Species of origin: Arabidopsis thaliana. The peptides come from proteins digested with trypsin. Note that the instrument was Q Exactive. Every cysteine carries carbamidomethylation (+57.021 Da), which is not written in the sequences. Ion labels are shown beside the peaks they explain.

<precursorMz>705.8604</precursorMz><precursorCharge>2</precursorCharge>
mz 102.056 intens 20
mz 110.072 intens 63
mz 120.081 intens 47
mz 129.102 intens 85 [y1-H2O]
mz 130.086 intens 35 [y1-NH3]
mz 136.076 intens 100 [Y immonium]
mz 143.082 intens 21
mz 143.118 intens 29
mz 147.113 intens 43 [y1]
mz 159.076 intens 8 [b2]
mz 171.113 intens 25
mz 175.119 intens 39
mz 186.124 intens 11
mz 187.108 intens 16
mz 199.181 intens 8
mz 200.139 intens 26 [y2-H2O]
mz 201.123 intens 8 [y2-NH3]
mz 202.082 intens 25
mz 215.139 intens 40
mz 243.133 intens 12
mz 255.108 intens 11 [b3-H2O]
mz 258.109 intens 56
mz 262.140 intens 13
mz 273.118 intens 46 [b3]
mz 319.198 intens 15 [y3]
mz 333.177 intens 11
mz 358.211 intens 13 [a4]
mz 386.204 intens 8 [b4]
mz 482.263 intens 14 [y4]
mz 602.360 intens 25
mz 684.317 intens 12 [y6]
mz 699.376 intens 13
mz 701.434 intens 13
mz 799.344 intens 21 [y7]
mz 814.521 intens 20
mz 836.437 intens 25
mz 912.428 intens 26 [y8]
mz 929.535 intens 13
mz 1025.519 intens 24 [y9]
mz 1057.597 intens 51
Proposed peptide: ASNILLDSDYTAK
Certainty: secure
Mods: none
Elemental formula: C61H99N15O23
Monoisotopic mass: 1409.7038 Da
Share of listed intensity explained: 45%
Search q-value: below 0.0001
Observed mass: 1409.706 Da
Order not fixed by the main ion series: A1-S2, S8-D9, T11-A12